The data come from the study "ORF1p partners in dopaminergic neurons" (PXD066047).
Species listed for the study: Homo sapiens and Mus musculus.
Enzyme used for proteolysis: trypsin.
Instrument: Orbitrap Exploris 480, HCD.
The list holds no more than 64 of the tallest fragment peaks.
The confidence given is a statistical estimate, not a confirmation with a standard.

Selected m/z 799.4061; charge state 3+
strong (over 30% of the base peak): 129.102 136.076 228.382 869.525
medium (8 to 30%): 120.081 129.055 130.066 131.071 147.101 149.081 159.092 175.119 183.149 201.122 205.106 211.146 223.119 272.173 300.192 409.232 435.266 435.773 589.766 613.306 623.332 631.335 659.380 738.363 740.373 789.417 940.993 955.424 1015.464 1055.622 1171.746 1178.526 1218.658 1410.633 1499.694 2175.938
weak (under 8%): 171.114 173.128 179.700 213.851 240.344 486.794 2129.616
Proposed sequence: [Gln->pyro-Glu]-QRQNLDYNYYSVPIQIKDR (confidence 90%)
Elemental formula: C107H162N30O33 | Calculated mass: 2395.1921 Da | Error: +1.8 ppm | Backbone bonds with an ion: 8 of 18 | From protein: Desmocollin-1 (DSC1, Q08554) | Residues: 633-651 | Order not shown by the fragments: Q1-L5, Y7-N8, S11-V12, P13-I14, Q15-D18
Ions assigned:
- imm. Y, 136.076
- y7, 869.525
- b8, 1015.464
- b6, 738.363
- y7++, 435.266
- y9, 1055.622
- b9++, 589.766
- y1, 175.119
- b9, 1178.526
- y5, 659.380
- b5, 623.332